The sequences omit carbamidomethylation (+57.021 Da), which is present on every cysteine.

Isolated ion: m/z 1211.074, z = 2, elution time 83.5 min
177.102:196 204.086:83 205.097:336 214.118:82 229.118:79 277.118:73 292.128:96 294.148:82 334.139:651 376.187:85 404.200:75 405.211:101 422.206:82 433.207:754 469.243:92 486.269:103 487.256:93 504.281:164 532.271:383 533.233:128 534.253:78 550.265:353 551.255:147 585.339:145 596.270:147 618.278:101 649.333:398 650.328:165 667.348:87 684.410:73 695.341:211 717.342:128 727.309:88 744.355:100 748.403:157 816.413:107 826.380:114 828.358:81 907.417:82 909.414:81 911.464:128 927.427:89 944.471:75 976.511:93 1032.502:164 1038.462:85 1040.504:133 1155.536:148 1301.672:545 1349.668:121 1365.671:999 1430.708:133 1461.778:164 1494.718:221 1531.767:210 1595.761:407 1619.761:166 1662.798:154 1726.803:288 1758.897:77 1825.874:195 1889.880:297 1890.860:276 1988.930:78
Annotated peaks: 294.15 is y2 | 422.21 is y3 | 550.27 is y4 | 649.33 is y5 | 748.40 is y6 | 911.46 is y7 | 1040.50 is y8 | 1155.54 is y9 | 1365.67 is y11 | 1494.72 is y12 | 1595.76 is y13 | 1726.80 is y14 | 1988.93 is y16 | 205.10 is b2 | 334.14 is b3 | 433.21 is b4 | 532.27 is b5 | 695.34 is b6 | 826.38 is b7 | 927.43 is b8 | 277.12 is y2-NH3 | 486.27 is y4-CH4SO | 533.23 is y4-NH3 | 585.34 is y5-CH4SO | 976.51 is y8-CH4SO | 1301.67 is y11-CH4SO | 1430.71 is y12-CH4SO | 1531.77 is y13-CH4SO | 1662.80 is y14-CH4SO | 1825.87 is y15-CH4SO | 909.41 is b8-H2O | 1038.46 is b9-H2O | 177.10 is a2 | 405.21 is a4 | 504.28 is a5 | 667.35 is a6 | 229.12 is internal-EV | 376.19 is internal-FEV | 618.28 is internal-PIDEY | 717.34 is internal-PIDEYV
ID: GFEVVYMTEPIDEYVVQQM(+15.99)K
P(correct): 99%
Other possibilities: -
Modified residues: oxidation on M19
Calculated mass: 2420.1280 Da
Matched intensity: 75%
Cleavages seen: 16 of 19
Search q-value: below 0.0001
From protein: Heat shock protein 83 (A0A7M7GKI1)
Location: 507-526
Protein's organism: Nasonia vitripennis
Observed mass: 2420.133 Da

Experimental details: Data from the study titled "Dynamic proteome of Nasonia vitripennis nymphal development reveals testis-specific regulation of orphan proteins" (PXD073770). The sample comes from Nasonia vitripennis. Proteolysis: trypsin. MS/MS acquired on Q Exactive HF.